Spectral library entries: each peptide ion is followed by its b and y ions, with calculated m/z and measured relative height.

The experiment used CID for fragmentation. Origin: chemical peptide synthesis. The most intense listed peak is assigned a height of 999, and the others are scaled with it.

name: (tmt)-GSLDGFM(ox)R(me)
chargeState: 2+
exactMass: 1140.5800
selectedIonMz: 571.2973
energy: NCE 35
mass: [189.135,540.260,602.335,659.356,806.425,953.460]
rel: [10,999,250,10,40,20]
annotation: ["y(1)","y(4)","b(4)","b(5)","b(6)","b(7)"]

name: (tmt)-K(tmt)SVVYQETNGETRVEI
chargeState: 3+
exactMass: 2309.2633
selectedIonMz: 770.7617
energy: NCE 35
mass: [294.218,337.734,360.213,373.706,387.268,402.217,436.802,516.314,518.334,574.283,582.363,587.428,617.362,638.312,646.884,674.460,697.408,719.844,746.404,754.430,773.529,782.940,803.426,847.462,872.597,897.986,917.469,976.036,1018.516,1025.570,1035.660,1090.092,1147.559,1163.719,1275.618,1292.761,1438.681,1537.749,1723.850]
rel: [30,149,15,283,418,30,507,30,418,15,522,89,566,45,999,134,447,30,119,462,45,164,268,731,224,75,298,134,507,89,134,60,268,60,119,45,134,75,15]
annotation: ["b(1)++","b(2)++","y(3)","y(6)++","b(3)++","y(7)++","b(4)++","y(4)","b(5)++","y(10)++","b(6)++","b(1)","y(5)","y(11)++","b(7)++","b(2)","b(8)++","y(12)++","y(6)","b(9)++","b(3)","b(10)++","y(7)","b(11)++","b(4)","b(12)++","y(8)","b(13)++","y(9)","b(14)++","b(5)","b(15)++","y(10)","b(6)","y(11)","b(7)","y(12)","y(13)","y(15)"]

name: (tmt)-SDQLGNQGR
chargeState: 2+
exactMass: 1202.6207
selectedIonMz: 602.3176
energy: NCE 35
mass: [175.119,232.140,317.202,322.677,360.199,432.229,474.242,531.263,560.288,644.347,673.372,730.393,772.406,844.436,887.433,972.495,1029.516]
rel: [20,20,90,10,70,999,60,170,310,120,250,180,879,180,110,110,130]
annotation: ["y(1)","y(2)","b(1)","y(6)++","y(3)","b(2)","y(4)","y(5)","b(3)","y(6)","b(4)","b(5)","y(7)","b(6)","y(8)","b(7)","b(8)"]

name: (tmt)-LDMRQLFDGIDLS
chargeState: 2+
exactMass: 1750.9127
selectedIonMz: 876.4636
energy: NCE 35
mass: [343.254,458.281,493.786,567.321,589.322,624.834,653.345,709.887,745.423,767.400,823.942,986.565,1133.634,1248.661,1294.646,1305.682,1409.673]
rel: [20,200,20,30,20,669,80,90,20,999,280,20,20,30,120,10,20]
annotation: ["b(1)","b(2)","b(6)++","b(7)++","b(3)","b(8)++","b(9)++","b(10)++","b(4)","b(11)++","b(12)++","b(6)","b(7)","b(8)","y(11)","b(9)","y(12)"]

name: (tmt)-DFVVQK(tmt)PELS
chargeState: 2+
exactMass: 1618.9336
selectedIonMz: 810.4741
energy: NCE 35
mass: [345.197,348.177,401.747,445.229,492.266,515.311,564.845,588.363,591.334,636.889,638.379,690.402,701.411,757.953,818.461,930.546,1029.614,1128.683,1175.719,1275.751]
rel: [180,10,10,20,190,10,50,430,190,50,50,280,729,999,70,110,210,90,100,170]
annotation: ["b(1)","y(3)","y(5)++","y(4)","b(2)","y(7)++","y(8)++","b(6)++","b(3)","b(7)++","y(9)++","b(4)","b(8)++","b(9)++","b(5)","y(6)","y(7)","y(8)","b(6)","y(9)"]

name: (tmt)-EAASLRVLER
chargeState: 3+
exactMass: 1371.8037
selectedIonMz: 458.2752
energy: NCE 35
mass: [175.119,304.162,336.711,359.213,393.253,417.246,429.256,430.250,436.769,472.288,478.790,501.287,507.806,516.314,535.332,588.319,599.853,701.403]
rel: [300,60,30,100,40,180,300,150,40,20,100,170,170,300,360,260,999,50]
annotation: ["y(1)","y(2)","y(5)++","b(1)","y(6)++","y(3)","b(6)++","b(2)","y(7)++","y(8)++","b(7)++","b(3)","y(9)++","y(4)","b(8)++","b(4)","b(9)++","b(5)"]

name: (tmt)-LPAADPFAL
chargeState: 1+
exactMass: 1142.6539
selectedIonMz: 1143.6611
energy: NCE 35
mass: [343.254,447.260,511.344,582.381,697.408,801.414,941.529,1012.567]
rel: [60,50,40,60,999,250,80,190]
annotation: ["b(1)","y(4)","b(3)","b(4)","b(5)","y(8)","b(7)","b(8)"]

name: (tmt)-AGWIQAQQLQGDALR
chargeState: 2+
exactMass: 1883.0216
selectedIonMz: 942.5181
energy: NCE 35
mass: [288.203,301.207,358.229,359.240,474.267,514.778,531.289,544.308,614.326,657.392,659.347,670.868,763.907,772.431,785.451,856.488,900.490,984.546,1028.548,1099.585,1112.605,1225.689,1227.644,1340.728,1353.748,1410.769,1525.796,1526.807,1583.829,1596.833,1709.917]
rel: [10,150,240,679,40,30,140,699,30,509,230,20,10,190,500,270,190,210,170,330,190,150,440,190,110,20,210,999,70,20,50]
annotation: ["y(2)","b(1)","b(2)","y(3)","y(4)","y(9)++","y(5)","b(3)","y(11)++","b(4)","y(6)","y(12)++","y(13)++","y(7)","b(5)","b(6)","y(8)","b(7)","y(9)","y(10)","b(8)","b(9)","y(11)","y(12)","b(10)","b(11)","b(12)","y(13)","y(14)","b(13)","b(14)"]

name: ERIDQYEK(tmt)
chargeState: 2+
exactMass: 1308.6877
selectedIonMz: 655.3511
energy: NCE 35
mass: [286.151,376.276,399.235,456.237,467.717,505.318,512.779,514.262,590.830,642.321,668.382,796.440,805.384,911.467,934.427,1024.551]
rel: [50,260,30,30,20,190,10,699,999,40,140,639,30,130,130,100]
annotation: ["b(2)","y(1)","b(3)","y(5)++","b(7)++","y(2)","y(6)++","b(4)","y(7)++","b(5)","y(3)","y(4)","b(6)","y(5)","b(7)","y(6)"]